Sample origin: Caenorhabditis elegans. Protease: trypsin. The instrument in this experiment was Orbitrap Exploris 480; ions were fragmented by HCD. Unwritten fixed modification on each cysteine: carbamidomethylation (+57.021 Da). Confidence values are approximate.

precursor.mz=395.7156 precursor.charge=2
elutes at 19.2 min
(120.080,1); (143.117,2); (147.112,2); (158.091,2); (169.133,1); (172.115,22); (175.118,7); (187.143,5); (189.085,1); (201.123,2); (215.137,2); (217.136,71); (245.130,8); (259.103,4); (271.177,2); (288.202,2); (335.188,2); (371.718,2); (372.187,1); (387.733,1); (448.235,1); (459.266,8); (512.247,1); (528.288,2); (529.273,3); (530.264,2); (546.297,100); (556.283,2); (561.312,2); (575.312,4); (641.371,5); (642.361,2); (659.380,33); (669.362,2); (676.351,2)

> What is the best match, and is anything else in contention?
MLSGNLR, probability 99%

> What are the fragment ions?
158.091 → y1-NH3
175.118 → y1
201.123 → int. LS
217.136 → a2
245.130 → b2
259.103 → int. SGN
271.177 → y2-NH3
288.202 → y2
372.187 → int. LSGN
459.266 → y4
528.288 → y5-H2O
529.273 → y5-NH3
546.297 → y5
641.371 → y6-H2O
659.380 → y6